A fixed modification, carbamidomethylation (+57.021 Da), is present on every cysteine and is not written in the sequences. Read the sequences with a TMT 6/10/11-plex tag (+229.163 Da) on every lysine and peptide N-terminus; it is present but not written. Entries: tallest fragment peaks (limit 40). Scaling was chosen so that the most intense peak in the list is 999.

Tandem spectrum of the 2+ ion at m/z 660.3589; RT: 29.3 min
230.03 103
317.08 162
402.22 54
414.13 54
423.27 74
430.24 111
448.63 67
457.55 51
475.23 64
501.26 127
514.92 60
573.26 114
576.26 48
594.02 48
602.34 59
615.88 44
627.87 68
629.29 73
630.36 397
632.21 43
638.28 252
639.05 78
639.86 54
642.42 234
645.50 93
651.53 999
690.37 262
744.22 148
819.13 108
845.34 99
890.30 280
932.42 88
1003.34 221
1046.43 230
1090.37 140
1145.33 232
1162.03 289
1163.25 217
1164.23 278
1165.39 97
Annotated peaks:
651.53  p-H2O++
630.36  b4
890.30  y8
690.37  y6
1145.33  b9
1046.43  b8
1003.34  y9
317.08  b1
744.22  b5
501.26  b3
430.24  b2
819.13  y7
845.34  b6
932.42  b7
475.23  y4
602.34  a4
402.22  a2
576.26  y5
Proposed sequence: SLAENTSNVR
How sure: high, 99%
Calculated mass: 1318.7044 Da
Precursor error: -0.9 ppm
Share of listed intensity explained: 59%
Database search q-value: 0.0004
Source protein: Sulfotransferase 2B1 (Sult2b1, O35400)
Species: Mus musculus
Peptide ends: one end was not made by the enzyme
Order not fixed by the main ion series: none

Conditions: The sample under study is from Mus musculus. The sample: material: jejunal tissue. The protease used was trypsin. Spectra from Orbitrap Fusion Lumos, fragmentation method CID. Expect fragment mass errors of up to 0.5 m/z.